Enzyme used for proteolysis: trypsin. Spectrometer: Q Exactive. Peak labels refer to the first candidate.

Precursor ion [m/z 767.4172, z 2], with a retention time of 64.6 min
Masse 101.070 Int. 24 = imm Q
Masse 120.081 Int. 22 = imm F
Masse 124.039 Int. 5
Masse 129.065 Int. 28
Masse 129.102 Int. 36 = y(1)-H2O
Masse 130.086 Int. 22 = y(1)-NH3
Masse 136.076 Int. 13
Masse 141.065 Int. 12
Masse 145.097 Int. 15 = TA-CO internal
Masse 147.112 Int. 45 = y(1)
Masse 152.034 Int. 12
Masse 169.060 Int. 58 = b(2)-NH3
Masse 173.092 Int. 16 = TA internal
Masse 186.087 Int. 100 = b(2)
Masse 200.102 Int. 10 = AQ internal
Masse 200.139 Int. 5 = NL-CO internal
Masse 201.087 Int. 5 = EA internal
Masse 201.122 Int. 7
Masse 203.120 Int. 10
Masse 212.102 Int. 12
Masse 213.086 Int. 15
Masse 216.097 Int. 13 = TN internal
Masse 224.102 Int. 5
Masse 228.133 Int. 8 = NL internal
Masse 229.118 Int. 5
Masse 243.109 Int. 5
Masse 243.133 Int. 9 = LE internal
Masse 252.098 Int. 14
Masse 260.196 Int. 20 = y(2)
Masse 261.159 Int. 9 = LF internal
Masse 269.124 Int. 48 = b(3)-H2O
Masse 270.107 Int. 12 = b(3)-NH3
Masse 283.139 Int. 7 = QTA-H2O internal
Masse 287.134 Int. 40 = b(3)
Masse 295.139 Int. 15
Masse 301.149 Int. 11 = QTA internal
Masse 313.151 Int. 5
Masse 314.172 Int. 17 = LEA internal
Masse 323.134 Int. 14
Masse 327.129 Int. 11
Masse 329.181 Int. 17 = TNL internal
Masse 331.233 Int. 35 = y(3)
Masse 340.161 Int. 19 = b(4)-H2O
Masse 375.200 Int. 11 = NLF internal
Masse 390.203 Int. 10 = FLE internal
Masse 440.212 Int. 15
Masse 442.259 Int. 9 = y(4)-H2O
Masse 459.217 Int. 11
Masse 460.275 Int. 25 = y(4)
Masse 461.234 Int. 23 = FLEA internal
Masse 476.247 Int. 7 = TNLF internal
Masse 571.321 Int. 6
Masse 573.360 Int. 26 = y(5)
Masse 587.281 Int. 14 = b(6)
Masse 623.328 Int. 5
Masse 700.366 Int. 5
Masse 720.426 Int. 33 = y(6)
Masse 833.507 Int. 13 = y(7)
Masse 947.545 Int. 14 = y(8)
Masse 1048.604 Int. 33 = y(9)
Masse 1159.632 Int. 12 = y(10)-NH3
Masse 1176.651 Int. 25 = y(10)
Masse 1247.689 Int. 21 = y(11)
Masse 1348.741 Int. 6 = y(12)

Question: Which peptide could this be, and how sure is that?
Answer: {"GQTAQTNLFLEALK": 0.99}

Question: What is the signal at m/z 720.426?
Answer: At m/z 720.426: y(6), corresponding to the last 6 residues (FLEALK), charge 1+.

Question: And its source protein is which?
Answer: Uncharacterized protein (HMPREF9195_00707, A0AA87TGZ9, Treponema medium), residues 32 to 45.